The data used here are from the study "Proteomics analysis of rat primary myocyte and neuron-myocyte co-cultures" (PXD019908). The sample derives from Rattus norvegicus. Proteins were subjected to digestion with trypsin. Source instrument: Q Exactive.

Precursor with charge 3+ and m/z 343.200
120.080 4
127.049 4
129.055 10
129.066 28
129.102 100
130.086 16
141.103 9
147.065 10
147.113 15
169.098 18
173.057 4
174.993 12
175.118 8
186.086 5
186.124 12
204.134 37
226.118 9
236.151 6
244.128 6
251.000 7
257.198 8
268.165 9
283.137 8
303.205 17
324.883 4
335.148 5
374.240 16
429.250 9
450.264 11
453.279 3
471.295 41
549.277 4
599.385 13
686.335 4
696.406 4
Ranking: {"GAGDKKPAVGK": "firm"}
Modified residues: none
Molecular formula: C44H78N14O14
Bonds covered: 8 of 10
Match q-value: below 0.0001
Stretches of unproven order: G1-A2, D4-K5
Annotation: b2 = 129.066, y1-H2O = 129.102, y1-NH3 = 130.086, int. PA-CO = 141.103, y1 = 147.113, int. PA = 169.098, int. GD = 173.057, b3 = 186.086, y2-H2O = 186.124, y2 = 204.134, y5 2+ = 236.151, int. DK = 244.128, int. KK = 257.198, int. PAV = 268.165, y3 = 303.205, y4 = 374.240, y9 2+ = 450.264, y5 = 471.295, y6 = 599.385